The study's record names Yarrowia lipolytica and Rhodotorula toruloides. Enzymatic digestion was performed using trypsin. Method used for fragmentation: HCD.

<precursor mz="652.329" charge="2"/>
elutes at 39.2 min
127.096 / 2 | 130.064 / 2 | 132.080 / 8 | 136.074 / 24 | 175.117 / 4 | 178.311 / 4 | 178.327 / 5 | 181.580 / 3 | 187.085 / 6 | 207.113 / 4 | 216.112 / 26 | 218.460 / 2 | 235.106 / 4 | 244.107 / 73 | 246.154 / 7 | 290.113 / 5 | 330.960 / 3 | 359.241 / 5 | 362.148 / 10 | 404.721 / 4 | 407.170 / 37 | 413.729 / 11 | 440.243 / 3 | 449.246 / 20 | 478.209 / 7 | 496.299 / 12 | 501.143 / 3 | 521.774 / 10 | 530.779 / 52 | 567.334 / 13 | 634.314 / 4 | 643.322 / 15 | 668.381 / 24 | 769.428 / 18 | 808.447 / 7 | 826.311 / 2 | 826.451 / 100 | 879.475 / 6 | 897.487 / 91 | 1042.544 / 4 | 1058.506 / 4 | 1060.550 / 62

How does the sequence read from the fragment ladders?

The precursor appears at m/z 652.329 with charge 2+; its neutral mass is 1302.643 Da.

Starting from water plus a proton (19.018), the y series reads from the C-terminus:
y1 175.117: +156.099 = R
y2 246.154: +71.037 = A
y3 359.241: +113.087 = L/I
y4 496.299: +137.058 = H
y5 567.334: +71.035 = A
y6 668.381: +101.047 = T
y7 769.428: +101.047 = T
y8 826.451: +57.023 = G
y9 897.487: +71.036 = A
y10 1060.550: +163.063 = Y
Difference between MH+ and the last y ion: 243.10 = a gap that fits D + Q, or E + N, or G + W (order open)

Series: b; read from: N-terminus; start: a proton (1.007):
b2 244.107: +243.100 = a gap that fits D + Q, or E + N, or G + W (order open)
b3 407.170: +163.063 = Y
b4 478.209: +71.039 = A
b? 1058.506: +580.297 = a gap (residues unknown)
Taking water and the last b ion from MH+ leaves 227.13 = a gap that fits A + R, or L/I + N, or Q + V (order open)

Together the steps give {243.100}YAGTTAHLAR, with each open stretch written as its mass. Mass does not tell L from I, so L stands for either.

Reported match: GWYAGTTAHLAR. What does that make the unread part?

Gap 243.100 -> GW (243.101)
Its calculated mass is 1302.647 Da, and the precursor gives 1302.643.

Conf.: secure
Peaks accounted for:
m/z 175.117: y1
m/z 246.154: y2
m/z 359.241: y3
m/z 496.299: y4
m/z 567.334: y5
m/z 668.381: y6
m/z 769.428: y7
m/z 826.451: y8
m/z 413.729: y8^2+
m/z 897.487: y9
m/z 449.246: y9^2+
m/z 1060.550: y10
m/z 530.779: y10^2+
m/z 244.107: b2
m/z 407.170: b3
m/z 478.209: b4
m/z 1058.506: b10
m/z 808.447: y8-18
m/z 404.721: y8-18^2+
m/z 879.475: y9-18
m/z 440.243: y9-18^2+
m/z 1042.544: y10-18
m/z 521.774: y10-18^2+
m/z 216.112: a2
m/z 643.322: p-18^2+
m/z 207.113: internal YA-28
m/z 235.106: internal YA
m/z 136.074: Y immonium